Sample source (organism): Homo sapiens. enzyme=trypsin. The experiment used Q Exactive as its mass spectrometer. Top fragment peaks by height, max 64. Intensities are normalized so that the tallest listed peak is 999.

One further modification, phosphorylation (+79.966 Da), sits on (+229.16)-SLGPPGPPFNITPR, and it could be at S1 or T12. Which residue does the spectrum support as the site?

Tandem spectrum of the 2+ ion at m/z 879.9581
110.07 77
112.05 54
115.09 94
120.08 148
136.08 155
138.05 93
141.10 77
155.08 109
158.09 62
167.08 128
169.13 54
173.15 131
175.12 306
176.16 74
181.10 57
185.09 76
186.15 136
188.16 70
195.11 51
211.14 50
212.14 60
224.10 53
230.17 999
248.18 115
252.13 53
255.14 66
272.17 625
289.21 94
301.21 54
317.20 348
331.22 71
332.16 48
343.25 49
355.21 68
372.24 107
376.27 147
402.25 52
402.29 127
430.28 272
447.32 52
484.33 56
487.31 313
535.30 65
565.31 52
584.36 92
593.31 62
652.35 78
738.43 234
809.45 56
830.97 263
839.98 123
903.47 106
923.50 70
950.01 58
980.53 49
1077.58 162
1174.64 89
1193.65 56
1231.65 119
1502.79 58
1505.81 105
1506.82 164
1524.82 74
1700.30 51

The modification resides on T12; written in full, (+229.16)-SLGPPGPPFNIT(+79.97)PR. Compatible with b1 at 317.20, b2 at 430.28 and b3 at 487.31: T12. Not compatible: S1.

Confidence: very strong, 99%
Assigned peaks: 230.17 = whole tag, 272.17 = y2, 317.20 = b1, 487.31 = b3, 175.12 = y1, 430.28 = b2, 830.97 = prec-H3PO4++, 738.43 = b6, 1077.58 = y10-H3PO4, 120.08 = imm F, 402.29 = a2, 1231.65 = y12-H3PO4, 155.08 = int. GP, 289.21 = a1, 584.36 = b4, 1174.64 = y11-H3PO4, 923.50 = y8-H3PO4, 355.21 = y3-H3PO4, 255.14 = y2-NH3, 158.09 = y1-NH3, 593.31 = int. PPGPPF, 1193.65 = b10, 252.13 = int. GPP, 195.11 = int. PP, 980.53 = y9-H3PO4